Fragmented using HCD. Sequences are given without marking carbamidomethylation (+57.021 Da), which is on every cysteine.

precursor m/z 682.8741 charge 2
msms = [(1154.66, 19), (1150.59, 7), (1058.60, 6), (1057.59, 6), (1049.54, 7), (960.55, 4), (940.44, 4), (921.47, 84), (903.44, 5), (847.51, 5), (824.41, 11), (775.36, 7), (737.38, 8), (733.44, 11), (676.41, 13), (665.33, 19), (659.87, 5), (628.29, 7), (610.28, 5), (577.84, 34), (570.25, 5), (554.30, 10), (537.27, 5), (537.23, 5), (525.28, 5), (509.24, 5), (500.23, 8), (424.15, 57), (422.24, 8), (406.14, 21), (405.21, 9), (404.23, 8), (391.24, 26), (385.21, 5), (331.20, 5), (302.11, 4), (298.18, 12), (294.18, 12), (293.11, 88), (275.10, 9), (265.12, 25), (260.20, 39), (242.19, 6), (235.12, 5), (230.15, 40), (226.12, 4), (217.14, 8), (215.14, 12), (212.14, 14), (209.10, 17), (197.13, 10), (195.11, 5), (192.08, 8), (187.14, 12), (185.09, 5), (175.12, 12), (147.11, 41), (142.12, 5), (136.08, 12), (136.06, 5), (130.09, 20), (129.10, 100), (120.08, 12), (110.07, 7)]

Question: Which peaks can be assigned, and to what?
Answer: y1 (147.11); y2 (294.18); y3 (422.24); y4 (537.27); y6 (737.38); y7 (824.41); y8 (921.47); y9++ (525.28); b2 (215.14); y1-H2O (129.10); y1-NH3 (130.09); y3-H2O (404.23); y3-NH3 (405.21); b2-H2O (197.13); b3-H2O (298.18); a2 (187.14); int(TTK) (331.20); int(PSSL) (385.21); int(PSSLD) (500.23); int(PSSLDQ) (628.29); imm(F) (120.08)

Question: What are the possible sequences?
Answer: {"LTTKPSSLDQFK": "99%"}

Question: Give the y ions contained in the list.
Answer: y1, y2, y3, y4, y6, y7, y8 and y9.

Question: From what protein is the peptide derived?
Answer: Engulfment and cell motility protein 1 (ELMO1, Q92556), residues 492 to 503.